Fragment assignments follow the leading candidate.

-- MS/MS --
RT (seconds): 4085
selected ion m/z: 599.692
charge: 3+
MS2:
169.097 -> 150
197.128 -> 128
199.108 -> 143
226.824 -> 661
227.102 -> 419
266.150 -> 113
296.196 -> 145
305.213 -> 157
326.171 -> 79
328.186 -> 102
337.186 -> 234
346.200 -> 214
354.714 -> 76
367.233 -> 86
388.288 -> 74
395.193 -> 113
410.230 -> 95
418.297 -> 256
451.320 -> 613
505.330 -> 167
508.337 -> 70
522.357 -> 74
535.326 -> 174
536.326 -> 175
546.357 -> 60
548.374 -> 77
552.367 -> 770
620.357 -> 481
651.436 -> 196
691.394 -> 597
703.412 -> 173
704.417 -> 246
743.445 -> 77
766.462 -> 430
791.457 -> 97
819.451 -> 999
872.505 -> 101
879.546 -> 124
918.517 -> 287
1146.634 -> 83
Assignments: [(451.32, "y1"), (552.37, "y2"), (651.44, "y3"), (766.46, "y4"), (879.55, "y5"), (418.30, "b1"), (505.33, "b2"), (620.36, "b3"), (691.39, "b4"), (819.45, "b5"), (918.52, "b6"), (1146.63, "b8"), (791.46, "a5"), (328.19, "int. VID"), (305.21, "tag ion")]
Leading candidate: (+304.21)-LSN(+0.98)AQVIDVTK(+304.21) (secure)
Mods: a TMTpro tag on the N-terminus, deamidation on N3 and a TMTpro tag on K11
Monoisotopic mass: 1796.0541 Da
Explained intensity: 58%
Bonds covered: 10 of 10
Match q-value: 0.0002
Measured neutral mass: 1796.054 Da
Residues whose order the peaks leave open: none

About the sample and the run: The digesting enzyme was trypsin. MS instrument: Orbitrap Fusion Lumos.